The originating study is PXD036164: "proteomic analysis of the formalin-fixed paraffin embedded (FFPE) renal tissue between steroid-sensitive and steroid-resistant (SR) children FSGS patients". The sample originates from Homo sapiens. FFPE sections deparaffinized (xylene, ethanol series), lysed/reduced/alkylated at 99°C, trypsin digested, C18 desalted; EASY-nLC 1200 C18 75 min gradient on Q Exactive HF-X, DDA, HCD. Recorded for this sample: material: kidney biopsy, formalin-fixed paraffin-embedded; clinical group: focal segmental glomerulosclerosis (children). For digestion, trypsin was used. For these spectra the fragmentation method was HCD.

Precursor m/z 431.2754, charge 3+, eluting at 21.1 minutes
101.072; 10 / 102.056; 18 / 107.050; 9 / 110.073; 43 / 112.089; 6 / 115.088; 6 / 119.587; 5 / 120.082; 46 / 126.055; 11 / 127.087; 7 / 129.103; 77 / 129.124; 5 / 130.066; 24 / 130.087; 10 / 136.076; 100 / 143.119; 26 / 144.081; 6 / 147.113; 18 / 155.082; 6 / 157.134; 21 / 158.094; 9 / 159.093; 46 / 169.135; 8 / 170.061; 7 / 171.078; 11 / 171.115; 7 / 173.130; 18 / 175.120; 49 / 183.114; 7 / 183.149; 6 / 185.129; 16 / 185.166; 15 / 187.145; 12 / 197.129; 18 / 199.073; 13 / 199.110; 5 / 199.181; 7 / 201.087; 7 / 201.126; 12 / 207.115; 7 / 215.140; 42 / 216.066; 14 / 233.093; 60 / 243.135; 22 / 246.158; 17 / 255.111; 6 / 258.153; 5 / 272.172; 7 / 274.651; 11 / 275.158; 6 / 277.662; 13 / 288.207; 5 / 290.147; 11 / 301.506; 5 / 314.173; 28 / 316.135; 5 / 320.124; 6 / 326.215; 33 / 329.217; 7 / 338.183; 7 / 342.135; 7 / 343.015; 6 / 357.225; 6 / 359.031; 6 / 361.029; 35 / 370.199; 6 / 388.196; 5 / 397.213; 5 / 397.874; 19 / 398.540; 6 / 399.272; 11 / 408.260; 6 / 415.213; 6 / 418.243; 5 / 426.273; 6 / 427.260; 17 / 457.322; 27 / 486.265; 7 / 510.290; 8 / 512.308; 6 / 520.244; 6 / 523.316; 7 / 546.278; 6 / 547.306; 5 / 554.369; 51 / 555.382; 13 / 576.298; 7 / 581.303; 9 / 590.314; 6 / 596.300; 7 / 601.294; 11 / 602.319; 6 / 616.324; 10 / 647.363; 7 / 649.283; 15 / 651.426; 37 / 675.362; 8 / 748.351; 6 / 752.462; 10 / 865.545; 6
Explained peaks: 102.056 is immonium E; 129.103 is y1-H2O; 130.087 is y1-NH3; 147.113 is y1; 215.140 is a2; 243.135 is b2; 314.173 is b3; 326.215 is y6(2+); 408.260 is internal PPAK(+14.02); 427.260 is b4; 457.322 is y4; 554.369 is y5; 651.426 is y6; 752.462 is y7; 865.545 is y8
Candidates, best first: {"LEAIITPPPAK(+14.02)K": "85%"}
PTMs: methylation on K11; Calculated monoisotopic mass: 1290.7911 Da; Error: +10.2 ppm; Intensity explained: 27%; Cleavages seen: 8 of 11; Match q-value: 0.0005; Precursor neutral mass: 1290.804 Da; Order not fixed by the main ion series: L1-E2, P9-K11